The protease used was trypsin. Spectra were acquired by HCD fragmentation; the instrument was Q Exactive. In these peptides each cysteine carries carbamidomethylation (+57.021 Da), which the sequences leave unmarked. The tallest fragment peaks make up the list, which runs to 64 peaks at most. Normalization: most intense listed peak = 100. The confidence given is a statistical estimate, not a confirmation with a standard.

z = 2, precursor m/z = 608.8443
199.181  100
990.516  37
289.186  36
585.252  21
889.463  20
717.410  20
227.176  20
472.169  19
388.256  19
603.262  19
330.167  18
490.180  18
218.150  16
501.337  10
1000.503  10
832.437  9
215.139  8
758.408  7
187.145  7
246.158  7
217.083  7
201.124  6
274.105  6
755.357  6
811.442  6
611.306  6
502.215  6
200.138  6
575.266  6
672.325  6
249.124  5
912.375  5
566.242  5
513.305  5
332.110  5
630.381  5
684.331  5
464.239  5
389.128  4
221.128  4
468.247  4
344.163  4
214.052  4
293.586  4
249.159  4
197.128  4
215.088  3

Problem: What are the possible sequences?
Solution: {"ILTGDSELVAAK": "very strong"}

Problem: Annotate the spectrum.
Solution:
ion	m/z
internal LT-CO	187.145
internal LT-H2O	197.128
a2	199.181
y2-H2O	200.138
y2-NH3	201.124
internal LT	215.139
internal SE	217.083
y2	218.150
b2	227.176
internal TGD	274.105
y3	289.186
internal SEL	330.167
internal DSE	332.110
y4	388.256
internal GDSE	389.128
y5	501.337
y6	630.381
y7	717.410
y8	832.437
y9	889.463
y10	990.516

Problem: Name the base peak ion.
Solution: The peak at m/z 199.181 belongs to a2, i.e. the first 2 residues (IL), charge 1+, minus CO.